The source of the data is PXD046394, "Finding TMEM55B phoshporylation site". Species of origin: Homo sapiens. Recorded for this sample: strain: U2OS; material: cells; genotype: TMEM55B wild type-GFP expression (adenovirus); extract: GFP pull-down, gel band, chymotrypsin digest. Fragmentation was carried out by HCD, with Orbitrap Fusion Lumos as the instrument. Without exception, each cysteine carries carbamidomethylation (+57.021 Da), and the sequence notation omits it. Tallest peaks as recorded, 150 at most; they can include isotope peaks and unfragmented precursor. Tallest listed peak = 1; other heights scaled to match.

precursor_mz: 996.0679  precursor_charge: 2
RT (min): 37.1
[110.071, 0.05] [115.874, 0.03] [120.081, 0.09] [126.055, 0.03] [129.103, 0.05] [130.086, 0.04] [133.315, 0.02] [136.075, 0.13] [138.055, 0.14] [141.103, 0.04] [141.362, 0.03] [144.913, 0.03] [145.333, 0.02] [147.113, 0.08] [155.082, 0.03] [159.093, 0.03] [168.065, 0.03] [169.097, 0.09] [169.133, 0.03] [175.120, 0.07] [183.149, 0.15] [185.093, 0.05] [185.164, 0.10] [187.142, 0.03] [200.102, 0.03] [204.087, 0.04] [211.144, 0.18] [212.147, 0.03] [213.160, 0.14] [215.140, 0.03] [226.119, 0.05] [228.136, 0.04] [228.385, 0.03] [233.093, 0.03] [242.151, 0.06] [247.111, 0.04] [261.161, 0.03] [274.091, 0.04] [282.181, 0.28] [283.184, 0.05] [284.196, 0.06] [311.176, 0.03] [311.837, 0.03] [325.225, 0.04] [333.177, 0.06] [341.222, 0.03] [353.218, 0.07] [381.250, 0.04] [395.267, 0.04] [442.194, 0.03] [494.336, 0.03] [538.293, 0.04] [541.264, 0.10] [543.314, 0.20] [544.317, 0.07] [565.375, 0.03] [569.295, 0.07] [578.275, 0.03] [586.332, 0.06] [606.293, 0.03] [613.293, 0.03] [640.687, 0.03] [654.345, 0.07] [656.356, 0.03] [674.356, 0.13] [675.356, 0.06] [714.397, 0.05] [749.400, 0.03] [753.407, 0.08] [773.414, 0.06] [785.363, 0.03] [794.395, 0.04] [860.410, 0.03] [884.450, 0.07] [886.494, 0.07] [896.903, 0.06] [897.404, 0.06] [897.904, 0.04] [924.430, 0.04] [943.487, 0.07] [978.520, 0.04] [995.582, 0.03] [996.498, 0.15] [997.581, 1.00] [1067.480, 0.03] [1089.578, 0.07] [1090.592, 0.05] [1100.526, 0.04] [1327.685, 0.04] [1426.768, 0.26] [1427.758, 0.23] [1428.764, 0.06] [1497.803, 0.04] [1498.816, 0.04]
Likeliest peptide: LVAPLAPDTQVLVMPLADK
Match confidence: almost certain
Mods: none | Calculated mass: 1990.1173 Da | Mass error: +2.0 ppm | Bonds covered: 11 of 18 | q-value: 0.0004 | Source protein: cGMP-dependent 3',5'-cyclic phosphodiesterase (PDE2A, O00408) | Protein positions: 135-153 | Protein's organism: Homo sapiens | Measured neutral mass: 1990.121 Da
Peak annotations: 147.113 [y1] | 333.177 [y3] | 543.314 [y5] | 674.356 [y6] | 773.414 [y7] | 886.494 [y8] | 1426.768 [y13] | 1497.803 [y14] | 749.400 [y14^2+] | 213.160 [b2] | 284.196 [b3] | 381.250 [b4] | 494.336 [b5] | 565.375 [b6] | 129.103 [y1-18] | 130.086 [y1-17] | 656.356 [y6-18] | 185.164 [a2] | 282.181 [int. APL] | 341.222 [int. QVL] | 353.218 [int. APLA] | 442.194 [int. PDTQ] | 541.264 [int. PDTQV] | 654.345 [int. PDTQVL] | 283.184 [int. APL 13C] | 544.317 [y5 13C] | 675.356 [y6 13C] | 1498.816 [y14 13C]